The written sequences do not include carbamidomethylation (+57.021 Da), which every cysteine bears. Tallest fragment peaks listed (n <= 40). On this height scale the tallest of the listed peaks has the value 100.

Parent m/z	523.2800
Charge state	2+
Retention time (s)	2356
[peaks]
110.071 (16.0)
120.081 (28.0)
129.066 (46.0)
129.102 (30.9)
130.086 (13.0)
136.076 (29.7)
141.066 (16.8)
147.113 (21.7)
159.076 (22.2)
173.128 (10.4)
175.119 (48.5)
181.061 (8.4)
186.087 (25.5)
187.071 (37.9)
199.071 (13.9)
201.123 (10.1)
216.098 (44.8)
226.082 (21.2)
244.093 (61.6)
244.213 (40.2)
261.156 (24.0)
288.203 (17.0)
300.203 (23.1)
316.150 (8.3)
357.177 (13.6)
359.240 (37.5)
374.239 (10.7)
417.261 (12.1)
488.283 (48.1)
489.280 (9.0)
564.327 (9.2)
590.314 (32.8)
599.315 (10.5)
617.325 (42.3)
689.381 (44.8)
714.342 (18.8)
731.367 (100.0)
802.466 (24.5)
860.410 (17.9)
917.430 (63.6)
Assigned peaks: 147.113 y1; 261.156 y2; 374.239 y3; 590.314 y5; 689.381 y6; 802.466 y7; 244.093 b2; 357.177 b3; 129.102 y1-H2O; 130.086 y1-NH3; 226.082 b2-H2O; 216.098 a2; 316.150 int VTD
Peptide call: NEIVTDINK
Confidence in the match: very high
Modified residues: none
Chemical formula: C44H76N12O17
Calculated monoisotopic mass: 1044.5451 Da
Precursor mass error: +0.3 ppm
Intensity explained: 32%
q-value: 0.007
Species: Entamoeba histolytica

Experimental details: Biological source: Entamoeba histolytica HM-1:IMSS. Conditions of this sample: strain: HM-1:IMSS; material: trophozoites; genotype: empty vector (pEhEx-HA mock); treatment: DSP crosslinking; medium: BIS medium; extract: anti-HA co-immunoprecipitation eluate. Proteins were cut into peptides with trypsin. Data acquired on Orbitrap Fusion Lumos.